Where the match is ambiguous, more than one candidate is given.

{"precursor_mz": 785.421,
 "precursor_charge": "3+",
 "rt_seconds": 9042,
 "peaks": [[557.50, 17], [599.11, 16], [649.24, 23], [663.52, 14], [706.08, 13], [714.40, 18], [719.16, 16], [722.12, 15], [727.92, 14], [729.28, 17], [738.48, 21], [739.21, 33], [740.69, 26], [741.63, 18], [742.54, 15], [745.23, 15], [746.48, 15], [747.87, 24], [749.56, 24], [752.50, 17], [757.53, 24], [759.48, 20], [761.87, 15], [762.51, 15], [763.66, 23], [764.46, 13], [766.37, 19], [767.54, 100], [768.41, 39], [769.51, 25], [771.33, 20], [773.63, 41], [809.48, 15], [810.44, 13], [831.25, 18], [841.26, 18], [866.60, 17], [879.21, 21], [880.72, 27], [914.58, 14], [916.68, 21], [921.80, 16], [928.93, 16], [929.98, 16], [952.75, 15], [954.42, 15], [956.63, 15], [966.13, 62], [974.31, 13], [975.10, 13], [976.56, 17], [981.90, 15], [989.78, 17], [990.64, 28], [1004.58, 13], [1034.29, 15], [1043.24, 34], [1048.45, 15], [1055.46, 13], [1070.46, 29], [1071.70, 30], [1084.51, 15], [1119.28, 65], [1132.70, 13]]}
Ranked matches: unassigned

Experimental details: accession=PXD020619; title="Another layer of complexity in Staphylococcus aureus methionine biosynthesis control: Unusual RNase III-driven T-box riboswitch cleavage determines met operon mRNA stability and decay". This one is from Staphylococcus aureus subsp. aureus str. Newman. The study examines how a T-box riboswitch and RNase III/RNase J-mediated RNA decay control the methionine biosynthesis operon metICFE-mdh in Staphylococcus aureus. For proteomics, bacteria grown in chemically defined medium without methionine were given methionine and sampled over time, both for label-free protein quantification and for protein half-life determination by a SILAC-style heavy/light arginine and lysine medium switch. Peptides were produced with trypsin as the protease. Precursors were fragmented using CID. Fragment masses are of low resolution, good to about 0.5 m/z.